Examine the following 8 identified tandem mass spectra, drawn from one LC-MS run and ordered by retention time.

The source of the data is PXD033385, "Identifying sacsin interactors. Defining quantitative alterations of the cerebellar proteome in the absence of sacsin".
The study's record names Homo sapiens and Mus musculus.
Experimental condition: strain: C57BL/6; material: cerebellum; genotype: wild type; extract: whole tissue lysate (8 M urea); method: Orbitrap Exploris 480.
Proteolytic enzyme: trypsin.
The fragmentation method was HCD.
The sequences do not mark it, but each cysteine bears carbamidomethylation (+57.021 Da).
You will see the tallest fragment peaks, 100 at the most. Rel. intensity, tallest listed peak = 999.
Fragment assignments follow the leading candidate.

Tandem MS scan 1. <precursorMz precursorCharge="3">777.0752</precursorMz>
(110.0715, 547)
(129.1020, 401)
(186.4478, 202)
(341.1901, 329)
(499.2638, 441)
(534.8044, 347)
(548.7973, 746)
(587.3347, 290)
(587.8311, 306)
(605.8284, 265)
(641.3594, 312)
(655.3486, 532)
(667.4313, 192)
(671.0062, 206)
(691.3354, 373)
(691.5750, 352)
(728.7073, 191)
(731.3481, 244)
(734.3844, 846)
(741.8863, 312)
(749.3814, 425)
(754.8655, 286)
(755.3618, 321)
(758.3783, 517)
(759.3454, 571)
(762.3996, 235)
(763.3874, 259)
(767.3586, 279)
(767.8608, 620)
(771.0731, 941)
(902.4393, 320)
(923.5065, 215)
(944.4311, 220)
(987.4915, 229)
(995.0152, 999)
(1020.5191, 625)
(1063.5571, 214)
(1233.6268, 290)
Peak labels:
110.0715 H immonium
129.1020 y1-H2O
341.1901 y3
499.2638 b8²⁺
548.7973 b9²⁺
605.8284 b10²⁺
655.3486 b11²⁺
731.3481 y7-H2O
734.3844 b13²⁺
749.3814 y7
771.0731 p-H2O³⁺
995.0152 b18²⁺
1020.5191 y10
1063.5571 b19²⁺
1233.6268 y12
Shortlist:
  TYVRDKPHVNVGTIGHVDHGK: fairly confident
Modifications: none; Error: -2.1 ppm; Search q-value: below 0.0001

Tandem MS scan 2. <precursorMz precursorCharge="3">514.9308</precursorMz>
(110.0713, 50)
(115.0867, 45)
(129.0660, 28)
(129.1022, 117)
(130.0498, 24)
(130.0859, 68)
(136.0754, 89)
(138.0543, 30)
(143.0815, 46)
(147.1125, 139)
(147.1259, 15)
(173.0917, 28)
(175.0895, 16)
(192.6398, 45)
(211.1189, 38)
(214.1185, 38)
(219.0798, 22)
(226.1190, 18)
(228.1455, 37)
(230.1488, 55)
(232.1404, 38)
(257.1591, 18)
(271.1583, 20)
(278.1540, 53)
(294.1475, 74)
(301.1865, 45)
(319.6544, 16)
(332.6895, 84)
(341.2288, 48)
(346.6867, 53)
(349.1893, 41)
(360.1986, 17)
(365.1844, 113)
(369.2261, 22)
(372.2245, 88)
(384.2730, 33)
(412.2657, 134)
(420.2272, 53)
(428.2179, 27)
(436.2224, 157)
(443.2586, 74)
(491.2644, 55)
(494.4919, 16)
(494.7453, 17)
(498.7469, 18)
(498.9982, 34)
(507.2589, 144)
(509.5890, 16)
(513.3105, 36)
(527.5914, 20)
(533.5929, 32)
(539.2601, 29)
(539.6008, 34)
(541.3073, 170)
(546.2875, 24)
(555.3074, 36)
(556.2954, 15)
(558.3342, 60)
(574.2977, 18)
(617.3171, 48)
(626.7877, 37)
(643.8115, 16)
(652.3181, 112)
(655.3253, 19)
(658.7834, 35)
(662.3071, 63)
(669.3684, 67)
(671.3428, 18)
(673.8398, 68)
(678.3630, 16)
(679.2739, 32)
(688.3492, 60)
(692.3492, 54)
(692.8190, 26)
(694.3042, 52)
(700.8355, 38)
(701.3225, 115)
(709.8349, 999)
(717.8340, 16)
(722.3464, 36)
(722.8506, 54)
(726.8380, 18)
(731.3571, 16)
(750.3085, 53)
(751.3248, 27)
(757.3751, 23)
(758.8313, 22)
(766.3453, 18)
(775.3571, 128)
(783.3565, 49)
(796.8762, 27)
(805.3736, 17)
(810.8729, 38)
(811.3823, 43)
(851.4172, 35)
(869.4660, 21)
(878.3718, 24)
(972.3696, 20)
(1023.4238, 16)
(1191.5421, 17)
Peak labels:
110.0713 H immonium
136.0754 Y immonium
173.0917 b3²⁺
232.1404 y2
278.1540 b5²⁺
346.6867 b6²⁺
360.1986 y3
428.2179 b7²⁺
494.7453 y8²⁺
555.3074 b5
617.3171 y5
688.3492 y6
851.4172 y7
Shortlist:
  GMRPLHYAAWQGR: fairly confident
Modifications: none; Error: +2.1 ppm; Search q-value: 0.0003
Further peaks fit a co-eluting peptide: ARLAEQAERYDDM[Oxidation]AAAMK, 4+, precursor 514.74. Ions: y1 147.1125, b2 228.1455, b3 341.2288, y3 349.1893, b4 412.2657, y4 420.2272, y5 491.2644, b5 541.3073, b6 669.3684

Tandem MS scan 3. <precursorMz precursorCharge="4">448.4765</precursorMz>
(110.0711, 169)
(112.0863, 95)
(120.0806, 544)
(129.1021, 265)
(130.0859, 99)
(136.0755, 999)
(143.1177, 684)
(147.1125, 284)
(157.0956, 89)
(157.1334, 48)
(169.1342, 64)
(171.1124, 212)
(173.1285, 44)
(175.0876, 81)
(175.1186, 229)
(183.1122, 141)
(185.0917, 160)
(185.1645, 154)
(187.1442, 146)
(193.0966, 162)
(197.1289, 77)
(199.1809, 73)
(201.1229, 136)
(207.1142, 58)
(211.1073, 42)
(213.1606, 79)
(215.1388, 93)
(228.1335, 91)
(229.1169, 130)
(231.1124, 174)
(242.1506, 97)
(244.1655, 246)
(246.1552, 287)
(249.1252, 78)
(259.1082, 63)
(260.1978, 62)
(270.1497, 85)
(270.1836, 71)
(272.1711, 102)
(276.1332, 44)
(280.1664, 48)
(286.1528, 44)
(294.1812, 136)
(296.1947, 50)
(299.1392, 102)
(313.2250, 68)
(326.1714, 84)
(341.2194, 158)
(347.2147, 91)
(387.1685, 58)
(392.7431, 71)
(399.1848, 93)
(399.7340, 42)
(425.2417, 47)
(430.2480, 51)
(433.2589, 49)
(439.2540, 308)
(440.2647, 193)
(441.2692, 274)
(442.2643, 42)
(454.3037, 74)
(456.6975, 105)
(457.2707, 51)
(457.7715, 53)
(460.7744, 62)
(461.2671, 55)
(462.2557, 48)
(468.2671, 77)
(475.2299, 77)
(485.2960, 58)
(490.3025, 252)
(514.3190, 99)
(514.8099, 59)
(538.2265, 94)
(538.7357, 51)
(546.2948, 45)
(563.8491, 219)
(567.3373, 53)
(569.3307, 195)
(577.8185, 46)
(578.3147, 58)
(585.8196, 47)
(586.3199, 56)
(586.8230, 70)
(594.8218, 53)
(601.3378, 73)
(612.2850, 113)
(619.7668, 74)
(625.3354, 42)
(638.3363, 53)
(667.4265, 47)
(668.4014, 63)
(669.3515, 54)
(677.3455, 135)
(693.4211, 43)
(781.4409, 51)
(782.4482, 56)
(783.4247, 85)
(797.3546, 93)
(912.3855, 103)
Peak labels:
110.0711 H immonium
112.0863 R-NH3 immonium
136.0755 Y immonium
175.1186 y1
185.1645 a2
213.1606 b2
228.1335 internal VGA
242.1506 internal GAI
246.1552 y2
270.1836 b3
313.2250 a4
341.2194 b4
399.1848 y7²⁺
454.3037 b5
456.6975 y8²⁺
475.2299 y4
538.2265 y9²⁺
612.2850 y5
619.7668 y10²⁺
797.3546 y7
912.3855 y8
Shortlist:
  LVGAIVYYDGQHNDAR: confident
Modifications: none; Error: +1.2 ppm; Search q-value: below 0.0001

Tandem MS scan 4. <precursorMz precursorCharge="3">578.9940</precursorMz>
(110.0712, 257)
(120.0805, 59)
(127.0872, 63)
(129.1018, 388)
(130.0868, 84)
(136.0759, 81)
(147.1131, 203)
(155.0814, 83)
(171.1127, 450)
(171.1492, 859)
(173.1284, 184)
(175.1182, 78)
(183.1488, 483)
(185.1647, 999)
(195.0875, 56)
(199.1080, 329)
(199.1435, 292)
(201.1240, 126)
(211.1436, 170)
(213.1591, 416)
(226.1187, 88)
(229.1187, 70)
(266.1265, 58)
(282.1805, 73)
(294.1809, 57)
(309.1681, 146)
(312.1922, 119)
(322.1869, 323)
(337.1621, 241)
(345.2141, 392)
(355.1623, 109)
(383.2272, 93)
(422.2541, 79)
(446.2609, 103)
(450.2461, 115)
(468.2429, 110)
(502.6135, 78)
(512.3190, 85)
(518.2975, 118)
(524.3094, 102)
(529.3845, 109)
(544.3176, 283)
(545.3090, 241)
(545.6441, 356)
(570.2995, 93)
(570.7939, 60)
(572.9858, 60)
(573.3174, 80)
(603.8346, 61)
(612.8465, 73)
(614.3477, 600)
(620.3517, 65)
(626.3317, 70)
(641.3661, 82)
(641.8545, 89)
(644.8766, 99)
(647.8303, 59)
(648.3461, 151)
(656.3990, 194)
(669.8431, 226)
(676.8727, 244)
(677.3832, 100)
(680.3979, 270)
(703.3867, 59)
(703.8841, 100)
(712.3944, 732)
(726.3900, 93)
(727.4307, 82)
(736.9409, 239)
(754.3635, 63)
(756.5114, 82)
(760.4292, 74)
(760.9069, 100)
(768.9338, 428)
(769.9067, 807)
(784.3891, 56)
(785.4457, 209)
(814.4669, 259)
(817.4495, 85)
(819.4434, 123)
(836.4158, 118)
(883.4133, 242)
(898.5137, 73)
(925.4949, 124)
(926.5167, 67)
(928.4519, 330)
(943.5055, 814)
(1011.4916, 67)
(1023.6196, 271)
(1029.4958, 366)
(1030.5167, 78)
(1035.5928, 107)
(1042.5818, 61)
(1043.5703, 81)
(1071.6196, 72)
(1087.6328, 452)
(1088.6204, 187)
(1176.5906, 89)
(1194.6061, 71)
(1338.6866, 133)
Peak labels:
110.0712 H immonium
129.1018 y1-H2O
130.0868 y1-NH3
147.1131 y1
171.1127 a2
199.1080 b2
266.1265 internal AGH
282.1805 internal PIA
294.1809 b3-H2O
312.1922 b3
337.1621 internal AAGH
383.2272 b4
512.3190 y9-CH4SO²⁺
529.3845 y4
544.3176 y9²⁺
545.3090 y15³⁺
545.6441 y15³⁺ iso1
572.9858 p-H2O³⁺
573.3174 p-NH3³⁺
603.8346 y10-H2O²⁺
612.8465 y10²⁺
620.3517 a7
641.3661 y11²⁺
644.8766 y12-CH4SO²⁺
648.3461 b7
676.8727 y12²⁺
680.3979 y13-CH4SO²⁺
703.3867 y13-H2O²⁺
703.8841 y13-NH3²⁺
712.3944 y13²⁺
736.9409 y14-CH4SO²⁺
756.5114 y6
760.4292 y14-NH3²⁺
768.9338 y14²⁺
817.4495 y15²⁺
1087.6328 y9
Shortlist:
  TPIAAGHPSM[Oxidation]NLLLRK: confident
Modifications: oxidation on M10; Error: -0.5 ppm; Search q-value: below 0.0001

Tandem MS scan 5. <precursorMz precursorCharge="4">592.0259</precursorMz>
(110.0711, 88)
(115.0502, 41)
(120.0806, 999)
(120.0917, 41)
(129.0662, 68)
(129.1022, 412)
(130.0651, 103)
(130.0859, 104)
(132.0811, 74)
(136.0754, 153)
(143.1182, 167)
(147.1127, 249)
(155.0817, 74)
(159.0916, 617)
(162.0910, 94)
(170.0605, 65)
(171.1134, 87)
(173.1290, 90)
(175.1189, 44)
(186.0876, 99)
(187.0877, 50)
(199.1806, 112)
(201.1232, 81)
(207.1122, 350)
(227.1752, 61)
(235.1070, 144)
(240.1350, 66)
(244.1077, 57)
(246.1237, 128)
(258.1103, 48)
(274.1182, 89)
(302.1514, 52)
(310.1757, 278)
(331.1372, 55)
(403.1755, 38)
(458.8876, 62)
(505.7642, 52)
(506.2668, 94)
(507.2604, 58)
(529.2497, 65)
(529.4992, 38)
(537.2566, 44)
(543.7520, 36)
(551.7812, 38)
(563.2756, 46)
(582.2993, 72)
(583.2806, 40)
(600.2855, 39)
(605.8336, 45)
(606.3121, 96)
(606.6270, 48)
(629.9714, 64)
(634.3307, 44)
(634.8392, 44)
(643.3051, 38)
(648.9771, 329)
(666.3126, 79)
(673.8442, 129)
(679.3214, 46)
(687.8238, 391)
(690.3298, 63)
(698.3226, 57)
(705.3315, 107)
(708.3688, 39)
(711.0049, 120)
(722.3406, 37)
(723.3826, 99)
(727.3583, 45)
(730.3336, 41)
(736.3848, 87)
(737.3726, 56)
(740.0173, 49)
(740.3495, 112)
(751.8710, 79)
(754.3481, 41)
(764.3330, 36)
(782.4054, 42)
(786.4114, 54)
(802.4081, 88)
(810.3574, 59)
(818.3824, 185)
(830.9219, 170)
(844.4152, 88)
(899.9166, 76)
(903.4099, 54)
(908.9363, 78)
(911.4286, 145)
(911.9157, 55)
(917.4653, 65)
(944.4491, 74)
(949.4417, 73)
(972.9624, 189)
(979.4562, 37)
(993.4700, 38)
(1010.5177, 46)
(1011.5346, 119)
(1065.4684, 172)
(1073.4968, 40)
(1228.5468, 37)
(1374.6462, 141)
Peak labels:
115.0502 internal GG
120.0806 F immonium
129.0662 internal GA
129.1022 y1-H2O
130.0859 y1-NH3
136.0754 Y immonium
147.1127 y1
155.0817 internal PG
159.0916 W immonium
186.0876 internal GQ
207.1122 a2
235.1070 b2
244.1077 internal WG
246.1237 internal SW-CO
258.1103 internal GAE
274.1182 internal SW
302.1514 internal PGF
310.1757 y2
331.1372 internal SWG
403.1755 b3-H2O
458.8876 y13³⁺
537.2566 y10²⁺
563.2756 y16³⁺
583.2806 y5
629.9714 y18³⁺
648.9771 y19³⁺
666.3126 b13-H2O²⁺
679.3214 y13-NH3²⁺
687.8238 y13²⁺
711.0049 y20³⁺
722.3406 y6-NH3
740.0173 y21³⁺
740.3495 y21³⁺ iso1
751.8710 y14²⁺
844.4152 y16²⁺
899.9166 y17-H2O²⁺
908.9363 y17²⁺
944.4491 y18²⁺
972.9624 y19²⁺
1073.4968 y10
1374.6462 y13
Shortlist:
  FSWGAEGQKPGFGYGGRASDYK: fairly confident
Modifications: none; Error: -7.5 ppm; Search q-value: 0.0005

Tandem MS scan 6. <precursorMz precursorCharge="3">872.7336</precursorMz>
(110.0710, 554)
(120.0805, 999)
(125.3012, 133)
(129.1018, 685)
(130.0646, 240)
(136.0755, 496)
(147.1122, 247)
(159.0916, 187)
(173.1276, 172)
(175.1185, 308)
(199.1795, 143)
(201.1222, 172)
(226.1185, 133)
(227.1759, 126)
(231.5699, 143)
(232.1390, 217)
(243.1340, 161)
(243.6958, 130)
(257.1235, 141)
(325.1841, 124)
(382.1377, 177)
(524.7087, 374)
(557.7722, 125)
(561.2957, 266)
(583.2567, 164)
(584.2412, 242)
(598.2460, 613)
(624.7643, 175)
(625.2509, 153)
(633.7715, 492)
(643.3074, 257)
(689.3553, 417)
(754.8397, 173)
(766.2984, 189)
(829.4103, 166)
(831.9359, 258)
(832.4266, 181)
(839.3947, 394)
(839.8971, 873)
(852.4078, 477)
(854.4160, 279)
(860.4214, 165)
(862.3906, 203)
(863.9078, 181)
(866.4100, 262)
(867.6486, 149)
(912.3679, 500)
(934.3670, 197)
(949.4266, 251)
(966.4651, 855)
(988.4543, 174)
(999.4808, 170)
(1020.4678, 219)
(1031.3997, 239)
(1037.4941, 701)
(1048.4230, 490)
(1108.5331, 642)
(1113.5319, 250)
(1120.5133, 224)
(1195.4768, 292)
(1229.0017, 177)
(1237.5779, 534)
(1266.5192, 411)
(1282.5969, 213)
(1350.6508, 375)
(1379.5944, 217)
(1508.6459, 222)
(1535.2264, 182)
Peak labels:
120.0805 F immonium
136.0755 Y immonium
175.1185 y1
232.1390 y2
243.1340 internal LE
257.1235 internal AAN
524.7087 b8²⁺
561.2957 y5
598.2460 b9²⁺
624.7643 b10-H2O²⁺
625.2509 b10-NH3²⁺
633.7715 b10²⁺
689.3553 y6
754.8397 b12²⁺
852.4078 y7
934.3670 b7
949.4266 y8-NH3
966.4651 y8
1020.4678 y9-NH3
1031.3997 b8-NH3
1037.4941 y9
1048.4230 b8
1108.5331 y10
1195.4768 b9
1237.5779 y11
1266.5192 b10
1350.6508 y12
1379.5944 b11
1508.6459 b12
Shortlist:
  QMREMEENFALEAANYQDTIGR: confident
Modifications: none; Error: +1.7 ppm; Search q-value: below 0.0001; Taxon: Mus musculus

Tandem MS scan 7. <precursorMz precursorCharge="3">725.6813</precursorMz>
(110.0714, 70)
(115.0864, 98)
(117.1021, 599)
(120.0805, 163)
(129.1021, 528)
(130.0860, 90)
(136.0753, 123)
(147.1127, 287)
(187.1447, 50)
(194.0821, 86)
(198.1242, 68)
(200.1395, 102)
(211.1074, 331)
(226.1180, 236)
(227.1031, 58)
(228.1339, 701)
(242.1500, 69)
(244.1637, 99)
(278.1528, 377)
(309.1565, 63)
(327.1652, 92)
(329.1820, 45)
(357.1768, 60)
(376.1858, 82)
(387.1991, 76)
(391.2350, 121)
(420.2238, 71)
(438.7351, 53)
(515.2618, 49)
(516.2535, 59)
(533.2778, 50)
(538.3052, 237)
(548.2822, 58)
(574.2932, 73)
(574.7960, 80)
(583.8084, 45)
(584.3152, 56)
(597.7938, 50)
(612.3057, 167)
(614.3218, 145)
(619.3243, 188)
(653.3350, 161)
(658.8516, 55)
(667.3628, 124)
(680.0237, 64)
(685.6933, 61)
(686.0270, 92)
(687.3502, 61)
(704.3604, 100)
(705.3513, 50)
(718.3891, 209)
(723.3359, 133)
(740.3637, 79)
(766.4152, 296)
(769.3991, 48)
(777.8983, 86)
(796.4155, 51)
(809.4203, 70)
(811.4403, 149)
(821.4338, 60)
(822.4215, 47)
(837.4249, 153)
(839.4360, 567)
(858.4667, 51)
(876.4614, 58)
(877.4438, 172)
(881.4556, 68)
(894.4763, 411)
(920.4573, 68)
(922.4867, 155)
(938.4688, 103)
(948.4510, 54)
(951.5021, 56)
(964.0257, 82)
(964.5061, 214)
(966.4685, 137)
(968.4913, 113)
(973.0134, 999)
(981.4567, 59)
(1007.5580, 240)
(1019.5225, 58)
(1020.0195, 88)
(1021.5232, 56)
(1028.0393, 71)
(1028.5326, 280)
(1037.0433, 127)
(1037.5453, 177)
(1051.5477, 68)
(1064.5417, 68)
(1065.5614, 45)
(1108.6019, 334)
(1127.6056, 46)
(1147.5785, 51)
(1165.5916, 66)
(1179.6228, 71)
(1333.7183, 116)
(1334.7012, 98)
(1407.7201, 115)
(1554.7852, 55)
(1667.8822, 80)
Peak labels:
136.0753 Y immonium
548.2822 y4
597.7938 y10²⁺
619.3243 y5
718.3891 y6
881.4556 y7
968.4913 y8
981.4567 b9
Shortlist:
  VKDSTEYTGPESYVAEMIR: fairly confident
Modifications: none; Error: +0.9 ppm; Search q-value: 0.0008; Taxon: Mus musculus
Further peaks fit a co-eluting peptide: VQTERPQPQTLQLDFLMK, 3+, precursor 724.72. Ions: y1 147.1127, b2 228.1339, y2 278.1528, b3 329.1820, y3 391.2350, y4 538.3052, b5 614.3218, y5 653.3350, y6 766.4152, b7 839.4360, y7 894.4763, y8 1007.5580, b9 1064.5417, y9 1108.6019, b10 1165.5916, y11 1333.7183

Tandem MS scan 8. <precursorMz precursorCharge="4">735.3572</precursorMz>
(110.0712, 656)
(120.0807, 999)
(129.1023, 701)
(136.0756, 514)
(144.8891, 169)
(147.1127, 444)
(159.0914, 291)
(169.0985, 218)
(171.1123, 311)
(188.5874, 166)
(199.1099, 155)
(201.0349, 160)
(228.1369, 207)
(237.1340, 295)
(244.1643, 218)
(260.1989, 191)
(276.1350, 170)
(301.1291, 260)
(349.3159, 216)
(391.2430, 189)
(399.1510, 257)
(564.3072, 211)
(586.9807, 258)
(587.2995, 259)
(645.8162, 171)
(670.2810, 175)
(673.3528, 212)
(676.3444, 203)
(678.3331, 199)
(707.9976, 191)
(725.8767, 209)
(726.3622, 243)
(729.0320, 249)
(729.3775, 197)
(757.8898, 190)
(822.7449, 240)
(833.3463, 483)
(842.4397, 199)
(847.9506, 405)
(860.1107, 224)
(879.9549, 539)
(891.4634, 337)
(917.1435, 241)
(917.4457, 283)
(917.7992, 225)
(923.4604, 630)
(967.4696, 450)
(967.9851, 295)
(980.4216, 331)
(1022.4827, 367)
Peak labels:
110.0712 H immonium
120.0807 F immonium
129.1023 y1-H2O
136.0756 Y immonium
147.1127 y1
237.1340 b2
586.9807 y15³⁺
670.2810 b5
729.3775 y12²⁺
757.8898 y13²⁺
833.3463 b6
847.9506 y15-CH4SO²⁺
879.9549 y15²⁺
923.4604 y16²⁺
980.4216 b7
Shortlist:
  VHCCLYFISPFGHGLRPLDVEFM[Oxidation]K: fairly confident
Modifications: oxidation on M23; Error: -4.5 ppm; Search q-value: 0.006